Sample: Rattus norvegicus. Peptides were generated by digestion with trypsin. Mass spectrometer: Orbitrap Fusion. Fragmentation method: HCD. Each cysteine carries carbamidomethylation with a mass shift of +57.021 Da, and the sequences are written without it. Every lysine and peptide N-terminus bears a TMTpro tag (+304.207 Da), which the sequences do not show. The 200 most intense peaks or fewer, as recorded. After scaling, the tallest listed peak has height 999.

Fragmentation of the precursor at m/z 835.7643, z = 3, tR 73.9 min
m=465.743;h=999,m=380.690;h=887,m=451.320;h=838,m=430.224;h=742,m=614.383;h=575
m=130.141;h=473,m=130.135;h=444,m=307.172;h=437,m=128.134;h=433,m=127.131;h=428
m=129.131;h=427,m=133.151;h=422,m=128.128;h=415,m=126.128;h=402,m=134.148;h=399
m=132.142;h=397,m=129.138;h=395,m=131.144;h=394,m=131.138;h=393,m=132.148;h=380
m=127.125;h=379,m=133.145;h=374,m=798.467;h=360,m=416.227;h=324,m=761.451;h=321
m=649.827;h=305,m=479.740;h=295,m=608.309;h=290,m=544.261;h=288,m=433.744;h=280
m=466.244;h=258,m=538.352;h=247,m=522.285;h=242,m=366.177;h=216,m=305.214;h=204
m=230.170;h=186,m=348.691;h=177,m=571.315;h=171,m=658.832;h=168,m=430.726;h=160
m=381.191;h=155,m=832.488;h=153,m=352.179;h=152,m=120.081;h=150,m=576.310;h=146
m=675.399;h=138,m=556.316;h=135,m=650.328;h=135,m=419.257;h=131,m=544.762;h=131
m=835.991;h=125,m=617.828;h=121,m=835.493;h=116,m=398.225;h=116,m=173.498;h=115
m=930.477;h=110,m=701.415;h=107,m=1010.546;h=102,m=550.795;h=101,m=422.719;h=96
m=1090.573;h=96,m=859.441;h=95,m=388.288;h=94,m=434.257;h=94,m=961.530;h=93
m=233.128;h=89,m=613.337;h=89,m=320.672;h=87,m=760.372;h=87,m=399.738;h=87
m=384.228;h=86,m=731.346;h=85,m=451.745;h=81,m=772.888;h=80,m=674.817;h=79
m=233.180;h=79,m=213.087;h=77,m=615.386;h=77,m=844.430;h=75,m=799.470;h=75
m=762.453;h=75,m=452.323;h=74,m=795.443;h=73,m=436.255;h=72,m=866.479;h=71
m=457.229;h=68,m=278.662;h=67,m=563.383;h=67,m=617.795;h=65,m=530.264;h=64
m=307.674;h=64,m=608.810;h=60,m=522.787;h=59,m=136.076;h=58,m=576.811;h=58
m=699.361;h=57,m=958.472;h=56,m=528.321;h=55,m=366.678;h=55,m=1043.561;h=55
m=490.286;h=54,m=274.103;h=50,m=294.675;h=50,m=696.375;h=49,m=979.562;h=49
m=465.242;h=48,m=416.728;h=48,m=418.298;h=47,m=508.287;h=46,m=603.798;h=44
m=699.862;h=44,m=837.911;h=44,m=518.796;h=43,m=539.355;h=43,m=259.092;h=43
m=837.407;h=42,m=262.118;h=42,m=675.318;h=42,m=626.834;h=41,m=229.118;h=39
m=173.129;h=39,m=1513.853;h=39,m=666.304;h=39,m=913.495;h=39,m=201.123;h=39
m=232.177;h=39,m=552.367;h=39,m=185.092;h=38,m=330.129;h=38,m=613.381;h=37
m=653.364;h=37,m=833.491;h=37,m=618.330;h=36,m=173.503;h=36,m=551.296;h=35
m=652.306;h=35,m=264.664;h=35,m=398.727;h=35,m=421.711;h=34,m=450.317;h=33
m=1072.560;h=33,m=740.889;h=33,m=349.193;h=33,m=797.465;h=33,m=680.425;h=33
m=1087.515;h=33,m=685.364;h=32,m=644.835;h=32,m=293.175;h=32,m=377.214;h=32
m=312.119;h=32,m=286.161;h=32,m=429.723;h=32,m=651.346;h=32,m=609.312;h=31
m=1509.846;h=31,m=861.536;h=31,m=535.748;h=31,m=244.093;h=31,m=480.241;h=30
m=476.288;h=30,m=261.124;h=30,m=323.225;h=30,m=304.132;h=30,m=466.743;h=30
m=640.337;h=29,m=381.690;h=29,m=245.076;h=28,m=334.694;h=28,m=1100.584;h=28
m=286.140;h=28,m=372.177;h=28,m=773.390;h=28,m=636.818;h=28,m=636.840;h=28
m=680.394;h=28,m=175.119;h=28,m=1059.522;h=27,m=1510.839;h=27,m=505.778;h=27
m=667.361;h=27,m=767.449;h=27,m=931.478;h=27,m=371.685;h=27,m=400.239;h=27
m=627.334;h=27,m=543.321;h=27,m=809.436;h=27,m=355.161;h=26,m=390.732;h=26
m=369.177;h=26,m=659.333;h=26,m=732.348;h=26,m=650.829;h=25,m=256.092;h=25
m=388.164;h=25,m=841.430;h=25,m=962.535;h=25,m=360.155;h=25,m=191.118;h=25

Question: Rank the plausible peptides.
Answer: NHGM[+15.9949]VALGDTVEEAFYK 0.90

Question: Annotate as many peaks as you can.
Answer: 465.743 b6²⁺; 380.690 b4²⁺; 451.320 y1; 430.224 b5²⁺; 614.383 y2; 130.141 reporter; 130.135 reporter; 307.172 b3²⁺; 128.134 reporter; 127.131 reporter; 129.131 reporter; 133.151 reporter; 128.128 reporter; 126.128 reporter; 134.148 reporter; 132.142 reporter; 129.138 reporter; 131.144 reporter; 131.138 reporter; 132.148 reporter; 127.125 reporter; 133.145 reporter; 761.451 y3; 649.827 b10-H2O²⁺; 608.309 b9²⁺; 466.244 b6²⁺ M+1; 522.285 b7²⁺; 305.214 cleaved tag; 658.832 b10²⁺; 430.726 b5²⁺ M+1; 381.191 b4²⁺ M+1; 832.488 y4; 120.081 F immonium; 556.316 b2; 650.328 b10-H2O²⁺ M+1; 419.257 b1; 930.477 b6; 550.795 b8²⁺; 1090.573 y6; 859.441 b5; 961.530 y5; 613.337 b3; 760.372 b4; 772.888 b12²⁺; 615.386 y2 M+1; 762.453 y3 M+1; 452.323 y1 M+1; 795.443 b5-CH4SO; 866.479 b6-CH4SO; 457.229 b6-NH3²⁺; 278.662 b2²⁺; 307.674 b3²⁺ M+1; 608.810 b9²⁺ M+1; 522.787 b7²⁺ M+1; 136.076 Y immonium; 699.361 b11-H2O²⁺; 528.321 a2; 1043.561 b7; 274.103 GDT internal; 696.375 b4-CH4SO; 979.562 b7-CH4SO; 699.862 b11-H2O²⁺ M+1; 837.911 b13²⁺ M+1; 259.092 EE internal; 837.407 b13²⁺; 229.118 VE internal; 173.129 TV-CO internal; 201.123 TV internal; 330.129 EEA internal; 833.491 y4 M+1; 551.296 b8²⁺ M+1; 421.711 b5-NH3²⁺; 1072.560 y6-H2O; 312.119 EEA-H2O internal; 609.312 b9²⁺ M+2; 304.132 GM[+15.9949]V internal; 466.743 b6²⁺ M+2; 381.690 b4²⁺ M+2; 1100.584 b8; 286.140 LGD internal; 372.177 b4-NH3²⁺; 773.390 b12²⁺ M+1; 636.840 y8-H2O²⁺; 931.478 b6 M+1; 371.685 b4-H2O²⁺; 659.333 b10²⁺ M+1; 650.829 b10-H2O²⁺ M+2; 256.092 GDT-H2O internal; 841.430 b5-H2O; 962.535 y5 M+1

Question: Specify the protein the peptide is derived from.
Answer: Beta-adducin (Add2, Q05764), residues 289 to 305.

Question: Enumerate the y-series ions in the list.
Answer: y1, y2, y3, y4, y5 and y6.